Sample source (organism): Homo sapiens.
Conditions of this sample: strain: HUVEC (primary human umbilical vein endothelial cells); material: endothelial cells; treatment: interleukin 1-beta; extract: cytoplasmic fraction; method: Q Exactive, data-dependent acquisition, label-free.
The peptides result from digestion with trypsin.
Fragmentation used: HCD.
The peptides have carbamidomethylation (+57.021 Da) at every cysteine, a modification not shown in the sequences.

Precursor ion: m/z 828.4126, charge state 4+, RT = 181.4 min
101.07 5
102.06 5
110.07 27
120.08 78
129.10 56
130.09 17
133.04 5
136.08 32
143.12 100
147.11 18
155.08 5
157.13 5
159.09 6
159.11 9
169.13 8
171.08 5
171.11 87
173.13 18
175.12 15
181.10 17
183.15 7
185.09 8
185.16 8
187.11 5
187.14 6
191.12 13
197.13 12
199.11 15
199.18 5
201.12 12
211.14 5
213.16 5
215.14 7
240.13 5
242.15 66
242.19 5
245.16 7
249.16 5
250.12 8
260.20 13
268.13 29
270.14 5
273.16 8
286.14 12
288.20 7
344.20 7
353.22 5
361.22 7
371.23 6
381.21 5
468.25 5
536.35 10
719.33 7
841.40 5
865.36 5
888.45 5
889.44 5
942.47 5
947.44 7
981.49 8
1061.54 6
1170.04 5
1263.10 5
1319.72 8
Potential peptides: {"GIAFPTSISVNNCVCHFSPLKSDQDYILK": 0.90}
Error: +1.5 ppm
Share of listed intensity explained: 75%
Backbone bonds with an ion: 8 of 28
Protein: Proliferation-associated protein 2G4 (PA2G4, Q9UQ80)
Position in protein: 73-101
Marked peaks: immonium Q = 101.07, immonium H = 110.07, immonium F = 120.08, y1-H2O = 129.10, y1-NH3 = 130.09, immonium C(cam) = 133.04, immonium Y = 136.08, a2 = 143.12, y1 = 147.11, int. SV-CO = 159.11, b2 = 171.11, int. SI-CO = 173.13, int. PT-H2O = 181.10, int. PL-CO = 183.15, int. SP = 185.09, int. SV = 187.11, y3++ = 187.14, int. PT = 199.11, int. SI = 201.12, int. PL = 211.14, b3 = 242.15, y2-H2O = 242.19, y2 = 260.20, int. PTS-H2O = 268.13, int. PTS = 286.14, y6-H2O++ = 381.21, y4 = 536.35, y8 = 981.49, y11 = 1319.72